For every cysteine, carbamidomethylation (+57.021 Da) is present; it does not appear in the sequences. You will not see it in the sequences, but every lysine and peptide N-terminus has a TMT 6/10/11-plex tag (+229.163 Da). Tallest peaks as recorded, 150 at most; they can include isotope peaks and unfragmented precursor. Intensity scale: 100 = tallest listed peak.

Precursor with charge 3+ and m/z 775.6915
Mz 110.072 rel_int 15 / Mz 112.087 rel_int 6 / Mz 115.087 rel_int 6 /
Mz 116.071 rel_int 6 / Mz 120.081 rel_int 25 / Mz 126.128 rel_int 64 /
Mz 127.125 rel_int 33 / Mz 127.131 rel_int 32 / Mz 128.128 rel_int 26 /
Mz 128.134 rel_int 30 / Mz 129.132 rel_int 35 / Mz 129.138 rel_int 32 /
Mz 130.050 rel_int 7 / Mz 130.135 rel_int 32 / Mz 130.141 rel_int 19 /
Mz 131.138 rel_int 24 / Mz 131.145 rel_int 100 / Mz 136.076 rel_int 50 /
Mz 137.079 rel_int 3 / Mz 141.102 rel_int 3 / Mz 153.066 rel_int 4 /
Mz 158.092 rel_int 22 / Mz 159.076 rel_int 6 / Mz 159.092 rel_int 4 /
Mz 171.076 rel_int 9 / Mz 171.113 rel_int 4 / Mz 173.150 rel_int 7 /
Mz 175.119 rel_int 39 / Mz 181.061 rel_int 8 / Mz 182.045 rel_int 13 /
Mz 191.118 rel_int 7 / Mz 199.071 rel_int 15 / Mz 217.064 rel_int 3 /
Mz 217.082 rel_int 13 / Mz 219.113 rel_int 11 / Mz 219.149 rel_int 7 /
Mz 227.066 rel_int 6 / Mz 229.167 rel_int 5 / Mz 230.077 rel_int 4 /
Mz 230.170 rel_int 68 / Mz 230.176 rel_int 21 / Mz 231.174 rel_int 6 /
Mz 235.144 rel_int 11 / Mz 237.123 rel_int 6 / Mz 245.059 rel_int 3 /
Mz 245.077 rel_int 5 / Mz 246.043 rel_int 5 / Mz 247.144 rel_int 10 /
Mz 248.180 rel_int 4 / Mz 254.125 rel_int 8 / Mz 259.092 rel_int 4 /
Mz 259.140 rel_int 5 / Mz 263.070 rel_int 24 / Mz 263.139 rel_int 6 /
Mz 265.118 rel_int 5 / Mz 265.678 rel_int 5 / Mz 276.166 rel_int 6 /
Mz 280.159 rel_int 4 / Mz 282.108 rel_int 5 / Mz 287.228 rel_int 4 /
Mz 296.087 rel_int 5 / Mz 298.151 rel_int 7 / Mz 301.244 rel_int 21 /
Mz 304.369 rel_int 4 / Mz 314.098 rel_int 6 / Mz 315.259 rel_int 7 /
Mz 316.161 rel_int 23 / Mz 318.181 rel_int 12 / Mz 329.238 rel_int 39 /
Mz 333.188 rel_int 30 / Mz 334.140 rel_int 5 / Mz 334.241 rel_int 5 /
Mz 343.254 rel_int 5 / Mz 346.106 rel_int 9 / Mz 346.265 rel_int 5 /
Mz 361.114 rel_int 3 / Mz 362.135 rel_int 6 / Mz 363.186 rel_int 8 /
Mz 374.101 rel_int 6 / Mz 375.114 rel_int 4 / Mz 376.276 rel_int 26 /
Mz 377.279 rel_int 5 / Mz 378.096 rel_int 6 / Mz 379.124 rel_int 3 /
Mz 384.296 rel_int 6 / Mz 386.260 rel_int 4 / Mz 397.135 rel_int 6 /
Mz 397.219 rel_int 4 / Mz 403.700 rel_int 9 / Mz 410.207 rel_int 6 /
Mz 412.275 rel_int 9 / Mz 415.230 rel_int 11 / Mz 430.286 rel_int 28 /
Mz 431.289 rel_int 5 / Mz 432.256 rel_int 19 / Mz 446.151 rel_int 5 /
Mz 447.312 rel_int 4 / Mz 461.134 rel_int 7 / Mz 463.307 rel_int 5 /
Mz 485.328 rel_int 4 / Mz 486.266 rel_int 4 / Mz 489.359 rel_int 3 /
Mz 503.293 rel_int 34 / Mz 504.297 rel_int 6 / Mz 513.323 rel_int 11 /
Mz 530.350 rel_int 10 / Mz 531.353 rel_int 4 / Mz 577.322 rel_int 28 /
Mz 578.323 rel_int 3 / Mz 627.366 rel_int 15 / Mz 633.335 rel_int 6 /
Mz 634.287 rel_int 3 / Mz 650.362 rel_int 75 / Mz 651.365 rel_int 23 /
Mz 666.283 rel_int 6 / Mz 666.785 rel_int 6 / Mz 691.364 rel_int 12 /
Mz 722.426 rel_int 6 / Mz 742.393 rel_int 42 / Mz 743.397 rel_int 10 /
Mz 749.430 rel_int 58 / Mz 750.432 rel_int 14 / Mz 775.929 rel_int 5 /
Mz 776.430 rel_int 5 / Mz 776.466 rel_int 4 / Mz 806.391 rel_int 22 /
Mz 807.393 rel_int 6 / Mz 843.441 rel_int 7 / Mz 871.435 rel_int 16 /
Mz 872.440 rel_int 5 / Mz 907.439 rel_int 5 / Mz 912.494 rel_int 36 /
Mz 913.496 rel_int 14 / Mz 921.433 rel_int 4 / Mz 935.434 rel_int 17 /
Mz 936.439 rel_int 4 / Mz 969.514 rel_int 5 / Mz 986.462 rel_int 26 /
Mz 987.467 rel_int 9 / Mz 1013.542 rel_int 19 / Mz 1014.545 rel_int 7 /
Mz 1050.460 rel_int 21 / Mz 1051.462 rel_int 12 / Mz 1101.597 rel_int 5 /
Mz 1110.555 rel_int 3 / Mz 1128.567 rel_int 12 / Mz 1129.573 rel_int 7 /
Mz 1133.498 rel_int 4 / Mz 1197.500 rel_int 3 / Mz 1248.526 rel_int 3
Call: VTM[Oxidation]NDEDM[Oxidation]DTYVFAVGTR
Estimated probability: 99%
Close rivals: none
PTMs: oxidation on M3 and oxidation on M8
Matched intensity: 80%
Bonds covered: 17 of 17
Organism: Homo sapiens
Order taken from the database: none
Interpreted peaks: 112.09 (immonium R-NH3), 120.08 (immonium F), 126.13 (tag reporter), 127.13 (tag reporter), 127.13 (tag reporter), 128.13 (tag reporter), 128.13 (tag reporter), 129.13 (tag reporter), 129.14 (tag reporter), 130.14 (tag reporter), 130.14 (tag reporter), 131.14 (tag reporter), 131.15 (tag reporter), 136.08 (immonium Y), 137.08 (immonium Y iso1), 158.09 (y1-NH3), 159.08 (int GT), 171.11 (int AV), 175.12 (y1), 191.12 (int FA-CO), 199.07 (int DT-H2O), 217.08 (int DT), 219.11 (int FA), 219.15 (int VF-CO), 227.07 (int DE-H2O), 230.08 (int ND), 230.17 (whole tag), 231.17 (whole tag iso1), 235.14 (int YV-CO), 237.12 (int TY-CO), 245.08 (int DE), 247.14 (int VF), 259.14 (y2-NH3), 263.07 (int DM[Oxidation]), 263.14 (int YV), 265.12 (int TY), 276.17 (y2), 301.24 (a1), 316.16 (y3-NH3), 318.18 (int VFA), 329.24 (b1), 333.19 (y3), 378.10 (int DM[Oxidation]D), 410.21 (int YVF), 412.28 (b2-H2O), 415.23 (y4-NH3), 430.29 (b2), 431.29 (b2 iso1), 432.26 (y4), 486.27 (y5-NH3), 503.29 (y5), 504.30 (y5 iso1), 513.32 (b3-CH4SO), 577.32 (b3), 578.32 (b3 iso1), 627.37 (b4-CH4SO), 633.34 (y6-NH3), 650.36 (y6), 651.37 (y6 iso1), 666.28 (y17³⁺), 691.36 (b4), 742.39 (b5-CH4SO), 743.40 (b5-CH4SO iso1), 749.43 (y7), 750.43 (y7 iso1), 806.39 (b5), 807.39 (b5 iso1), 871.44 (b6-CH4SO), 872.44 (b6-CH4SO iso1), 907.44 (a6), 912.49 (y8), 913.50 (y8 iso1), 935.43 (b6), 936.44 (b6 iso1), 986.46 (b7-CH4SO), 987.47 (b7-CH4SO iso1), 1013.54 (y9), 1014.55 (y9 iso1), 1050.46 (b7), 1051.46 (b7 iso1), 1110.56 (y10-H2O), 1128.57 (y10), 1129.57 (y10 iso1), 1133.50 (b8-CH4SO), 1197.50 (b8), 1248.53 (b9-CH4SO)

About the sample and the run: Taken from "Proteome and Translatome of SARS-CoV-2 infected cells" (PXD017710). Taxonomy: Homo sapiens. Sample conditions: run type: fraction series; material: cells; fraction: 3. The proteins underwent trypsin digestion. Peptides were fragmented with HCD and the spectra were recorded on Q Exactive HF.